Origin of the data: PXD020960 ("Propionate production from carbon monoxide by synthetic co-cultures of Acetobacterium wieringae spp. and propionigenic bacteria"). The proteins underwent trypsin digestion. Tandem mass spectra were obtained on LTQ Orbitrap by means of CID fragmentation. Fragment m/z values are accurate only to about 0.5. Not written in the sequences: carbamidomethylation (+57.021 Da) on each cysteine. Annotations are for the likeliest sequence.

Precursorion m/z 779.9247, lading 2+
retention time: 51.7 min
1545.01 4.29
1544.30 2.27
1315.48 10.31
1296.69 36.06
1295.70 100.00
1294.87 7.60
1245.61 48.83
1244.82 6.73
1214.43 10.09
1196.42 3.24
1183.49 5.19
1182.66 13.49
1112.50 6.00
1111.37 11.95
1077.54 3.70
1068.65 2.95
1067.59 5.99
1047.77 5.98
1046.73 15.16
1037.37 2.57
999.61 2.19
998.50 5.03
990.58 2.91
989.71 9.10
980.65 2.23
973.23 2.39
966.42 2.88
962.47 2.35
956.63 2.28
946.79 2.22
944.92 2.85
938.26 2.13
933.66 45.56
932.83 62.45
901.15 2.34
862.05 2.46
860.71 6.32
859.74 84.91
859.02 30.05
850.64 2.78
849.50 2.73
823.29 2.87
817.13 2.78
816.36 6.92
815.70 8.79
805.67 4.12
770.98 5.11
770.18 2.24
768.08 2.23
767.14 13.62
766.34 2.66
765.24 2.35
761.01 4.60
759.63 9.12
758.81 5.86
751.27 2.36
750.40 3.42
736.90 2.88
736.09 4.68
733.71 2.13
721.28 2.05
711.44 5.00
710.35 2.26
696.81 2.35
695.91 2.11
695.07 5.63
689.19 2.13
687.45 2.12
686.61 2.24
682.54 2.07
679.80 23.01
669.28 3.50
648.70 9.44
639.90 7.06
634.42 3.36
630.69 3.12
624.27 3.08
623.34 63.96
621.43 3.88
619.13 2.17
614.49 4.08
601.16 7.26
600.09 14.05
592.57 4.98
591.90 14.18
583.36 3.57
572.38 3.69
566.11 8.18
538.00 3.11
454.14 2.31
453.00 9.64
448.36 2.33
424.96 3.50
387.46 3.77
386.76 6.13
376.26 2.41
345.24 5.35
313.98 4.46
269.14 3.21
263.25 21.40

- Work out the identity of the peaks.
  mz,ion
345.24,y3
962.47,y8
1077.54,y9
1245.61,y11
623.34,y11++
679.80,y12++
313.98,b3
710.35,b7
823.29,b8
938.26,b9
1067.59,b10
1214.43,b11
1315.48,b12
1196.42,b11-H2O
1068.65,b10 13C

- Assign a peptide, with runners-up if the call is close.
  1) SLLPADLIDEFTPK - 99%

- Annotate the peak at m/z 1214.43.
  m/z 1214.43 = b11; the first 11 residues (SLLPADLIDEF), charge 1+.

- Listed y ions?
  y3, y8, y9, y11 and y12.